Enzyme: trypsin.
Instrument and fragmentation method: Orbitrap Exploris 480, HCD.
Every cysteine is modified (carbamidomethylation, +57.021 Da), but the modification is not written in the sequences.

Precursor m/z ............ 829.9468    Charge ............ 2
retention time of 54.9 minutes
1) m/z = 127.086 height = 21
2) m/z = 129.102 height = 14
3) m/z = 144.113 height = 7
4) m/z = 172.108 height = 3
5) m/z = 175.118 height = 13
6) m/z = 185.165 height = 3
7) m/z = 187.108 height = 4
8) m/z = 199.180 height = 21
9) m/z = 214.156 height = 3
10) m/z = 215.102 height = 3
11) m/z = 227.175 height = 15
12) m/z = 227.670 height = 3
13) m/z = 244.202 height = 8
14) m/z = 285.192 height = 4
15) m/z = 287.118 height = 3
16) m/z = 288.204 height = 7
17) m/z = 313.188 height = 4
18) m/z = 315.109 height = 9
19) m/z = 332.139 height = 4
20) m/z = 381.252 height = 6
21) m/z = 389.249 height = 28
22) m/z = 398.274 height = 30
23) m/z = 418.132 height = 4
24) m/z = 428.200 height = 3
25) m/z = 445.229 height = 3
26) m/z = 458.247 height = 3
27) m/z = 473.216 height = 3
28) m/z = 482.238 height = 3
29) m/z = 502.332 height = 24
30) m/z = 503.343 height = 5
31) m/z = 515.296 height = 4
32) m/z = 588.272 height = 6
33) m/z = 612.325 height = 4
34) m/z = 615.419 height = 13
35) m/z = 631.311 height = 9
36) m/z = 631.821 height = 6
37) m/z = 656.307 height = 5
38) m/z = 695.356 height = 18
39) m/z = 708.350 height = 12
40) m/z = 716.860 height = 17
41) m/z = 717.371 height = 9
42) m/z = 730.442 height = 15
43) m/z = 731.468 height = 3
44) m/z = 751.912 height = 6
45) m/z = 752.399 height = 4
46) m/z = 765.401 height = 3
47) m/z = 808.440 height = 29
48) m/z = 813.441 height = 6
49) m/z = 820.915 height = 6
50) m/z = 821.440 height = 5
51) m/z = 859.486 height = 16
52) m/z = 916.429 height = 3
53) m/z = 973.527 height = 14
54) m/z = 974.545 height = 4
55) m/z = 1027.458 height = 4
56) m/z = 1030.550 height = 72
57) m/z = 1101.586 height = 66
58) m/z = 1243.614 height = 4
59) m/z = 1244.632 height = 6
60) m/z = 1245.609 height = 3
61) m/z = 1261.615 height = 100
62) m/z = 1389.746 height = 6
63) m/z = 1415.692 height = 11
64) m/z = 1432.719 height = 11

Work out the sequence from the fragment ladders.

From precursor m/z 829.9468 and charge 2+, the neutral mass comes to 1657.879 Da.

y series read C-terminus first; origin at water plus a proton (19.018):
y1 175.118: +156.100 = R
y2 288.204: +113.086 = L/I
y3 389.249: +101.045 = T
y4 502.332: +113.083 = L/I
y5 615.419: +113.087 = L/I
y6 730.442: +115.023 = D
y7 859.486: +129.044 = E
y8 973.527: +114.041 = N
y9 1030.550: +57.023 = G
y10 1101.586: +71.036 = A
y11 1261.615: +160.029 = C(+57.02)
y12 1432.719: +171.104 = K(+43.01)
Last y ion to whole peptide (MH+): 226.17 = perhaps L/I + L/I

The b series goes from the N-terminus, and its starting value is a proton (1.007):
b2 227.175: +226.168 = perhaps L/I + L/I
b3 398.274: +171.099 = K(+43.01)

Together the steps give <gap 226.168>K[+43.0058]CAGNEDLLTLR, with each open stretch written as its mass. Each L may be isoleucine.

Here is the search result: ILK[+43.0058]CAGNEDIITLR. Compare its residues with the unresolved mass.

IL accounts for the 226.168 gap (calc. 226.168).
Total: 1657.882 Da calculated, 1657.879 Da from the precursor.

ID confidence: highly likely, 90%
Ions assigned:
1261.615 → y11
1030.550 → y9
1101.586 → y10
398.274 → b3
389.249 → y3
502.332 → y4
199.180 → a2
716.860 → y12 2+
859.486 → y7
227.175 → b2
730.442 → y6
973.527 → y8
175.118 → y1
615.419 → y5
708.350 → y12-NH3 2+
1415.692 → y12-NH3
1432.719 → y12
631.311 → y11 2+
288.204 → y2
381.252 → b3-NH3
821.440 → p-NH3 2+
285.192 → int(LK[+43.0058])
332.139 → int(K[+43.0058]C)
1243.614 → y11-H2O